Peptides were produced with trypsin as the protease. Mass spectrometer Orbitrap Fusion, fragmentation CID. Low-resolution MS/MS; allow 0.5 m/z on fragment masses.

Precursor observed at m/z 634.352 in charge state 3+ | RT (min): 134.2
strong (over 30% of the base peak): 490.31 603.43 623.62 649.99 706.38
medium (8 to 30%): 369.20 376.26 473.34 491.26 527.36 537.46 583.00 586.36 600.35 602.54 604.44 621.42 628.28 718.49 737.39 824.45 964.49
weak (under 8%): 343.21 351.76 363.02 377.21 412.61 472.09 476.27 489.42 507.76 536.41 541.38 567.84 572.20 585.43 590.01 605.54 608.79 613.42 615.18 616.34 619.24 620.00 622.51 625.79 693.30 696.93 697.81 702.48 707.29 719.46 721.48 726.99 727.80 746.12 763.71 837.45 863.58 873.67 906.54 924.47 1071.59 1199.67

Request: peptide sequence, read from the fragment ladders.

The precursor ion (m/z 634.352, charge 3+) has a neutral mass of 1900.034 Da.

Here is the y series, read from the C-terminus and starting from water plus a proton (19.018):
y1 376.26: +357.24 = K(+229.16)
y2 490.31: +114.05 = N
y3 603.43: +113.12 = L/I
y4 702.48: +99.05 = V
Delta (MH+ - last y): 1198.56 = a stretch that the mass alone does not identify

b ladder from the N-terminus, baseline proton = 1.007:
b1 343.21: +342.20 = L/I with the terminal +229.16
b 837.45: +494.24 = perhaps H + K(+229.16) (order unknown)
b 924.47: +87.02 = S
b 1071.59: +147.12 = F
b 1199.67: +128.08 = Q

Result: [TMT6plex]-L{494.24}SFQVLNK[TMT6plex], incomplete where a mass is shown. Each L may be isoleucine.

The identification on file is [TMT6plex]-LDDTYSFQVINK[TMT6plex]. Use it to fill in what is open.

494.24: DDTY, 494.165 by calculation
Its calculated mass is 1900.035 Da, and the precursor gives 1900.034.

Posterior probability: 0.99
Matched peaks: 343.21 is b1, 351.76 is y4++, 376.26 is y1, 377.21 is y1 iso1, 473.34 is y2-NH3, 489.42 is y6++, 490.31 is y2, 491.26 is y2 iso1, 527.36 is b7-H2O++, 536.41 is b7++, 585.43 is y3-H2O, 586.36 is y3-NH3, 600.35 is b8++, 603.43 is y3, 604.44 is y3 iso1, 628.28 is p-H2O+++, 649.99 is b9++, 702.48 is y4, 706.38 is b10++, 837.45 is b5, 924.47 is b6, 1071.59 is b7, 1199.67 is b8